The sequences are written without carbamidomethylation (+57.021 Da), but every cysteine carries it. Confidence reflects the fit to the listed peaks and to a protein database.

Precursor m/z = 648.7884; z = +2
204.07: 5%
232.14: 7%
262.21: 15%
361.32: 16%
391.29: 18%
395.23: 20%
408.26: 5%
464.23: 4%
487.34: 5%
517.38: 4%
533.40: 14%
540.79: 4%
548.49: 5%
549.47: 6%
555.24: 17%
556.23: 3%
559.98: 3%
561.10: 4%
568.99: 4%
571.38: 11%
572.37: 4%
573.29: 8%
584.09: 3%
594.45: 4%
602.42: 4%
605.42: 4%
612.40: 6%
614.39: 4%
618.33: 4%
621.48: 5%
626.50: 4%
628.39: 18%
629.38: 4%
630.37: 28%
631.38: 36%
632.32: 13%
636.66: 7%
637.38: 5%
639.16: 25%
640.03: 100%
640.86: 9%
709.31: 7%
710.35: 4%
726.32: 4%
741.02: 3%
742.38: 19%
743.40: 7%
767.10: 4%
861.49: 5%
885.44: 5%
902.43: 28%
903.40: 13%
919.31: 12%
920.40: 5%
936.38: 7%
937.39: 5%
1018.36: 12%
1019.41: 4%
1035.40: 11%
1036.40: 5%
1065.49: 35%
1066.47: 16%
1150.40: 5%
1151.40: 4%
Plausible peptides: {"CAYCNGPIVDK": 0.99}
Modified residues: only the fixed ones
Calculated monoisotopic mass: 1295.5638 Da
Mass error: -1.2 ppm
Matched intensity: 65%
Annotation:
640.03,parent-H2O++
1065.49,y(9)
902.43,y(8)
395.23,b(3)
742.38,y(7)
628.39,y(6)
555.24,b(4)
1066.47,y(9) M+1
361.32,y(3)
262.21,y(2)
533.40,y(9)++
903.40,y(8) M+1
1018.36,b(9)-NH3
919.31,b(8)-NH3
1035.40,b(9)
571.38,y(5)
936.38,b(8)
232.14,b(2)
743.40,y(7) M+1
709.31,b(6)-NH3
1150.40,b(10)
1036.40,b(9) M+1
204.07,a(2)
920.40,b(8)-NH3 M+1
937.39,b(8) M+1
885.44,y(8)-NH3
1019.41,b(9)-NH3 M+1
572.37,y(5) M+1
568.99,y(10)++
710.35,b(6)-NH3 M+1
629.38,y(6) M+1
1151.40,b(10) M+1
726.32,b(6)
556.23,b(4) M+1

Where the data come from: The sample was obtained from Magallana gigas. Sample details: material: gill mitochondria; extract: phosphoprotein-enriched mitochondrial proteins. Proteins were subjected to digestion with trypsin. MS2 resolution: low (0.5 m/z tolerance).